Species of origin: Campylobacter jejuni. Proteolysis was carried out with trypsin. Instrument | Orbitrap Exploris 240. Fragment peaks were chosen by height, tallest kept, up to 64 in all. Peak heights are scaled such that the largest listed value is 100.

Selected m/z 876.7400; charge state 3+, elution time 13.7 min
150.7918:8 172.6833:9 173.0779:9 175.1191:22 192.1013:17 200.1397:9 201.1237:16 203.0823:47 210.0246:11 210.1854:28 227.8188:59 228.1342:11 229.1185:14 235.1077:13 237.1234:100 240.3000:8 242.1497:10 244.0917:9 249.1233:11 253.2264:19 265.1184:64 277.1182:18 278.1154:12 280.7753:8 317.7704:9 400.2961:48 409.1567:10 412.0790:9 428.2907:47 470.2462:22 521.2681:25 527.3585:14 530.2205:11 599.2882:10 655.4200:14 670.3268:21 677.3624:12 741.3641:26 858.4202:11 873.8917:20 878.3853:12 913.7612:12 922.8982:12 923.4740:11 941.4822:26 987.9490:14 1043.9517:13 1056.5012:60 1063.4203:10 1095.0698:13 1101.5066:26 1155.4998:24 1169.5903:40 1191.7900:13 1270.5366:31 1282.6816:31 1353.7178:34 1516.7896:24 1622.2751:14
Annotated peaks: 175.1191: y(1); 237.1234: a(2); 265.1184: b(2); 409.1567: YNM internal; 470.2462: y(4); 599.2882: y(5); 670.3268: y(6); 677.3624: y(13)++; 741.3641: y(7); 923.4740: y(9)-H2O; 941.4822: y(9); 1056.5012: y(10); 1169.5903: y(11); 1282.6816: y(12); 1353.7178: y(13); 1516.7896: y(14)
Putative peptide: TYFEYNMYYALIDSLAAEHSAR (prob. 99%)
Mods: none | Precursor mass error: -0.8 ppm | Share of listed intensity explained: 41% | Cleavages seen: 12 of 21 | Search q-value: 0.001 | From protein: ATP synthase gamma chain (atpG, Q9PJ20) | Residues: 228-249 | Taxon: Campylobacter jejuni | Neutral mass: 2627.198 Da | Order not shown by the fragments: T1-Y2, F3-Y8, S14-L15, H19-A21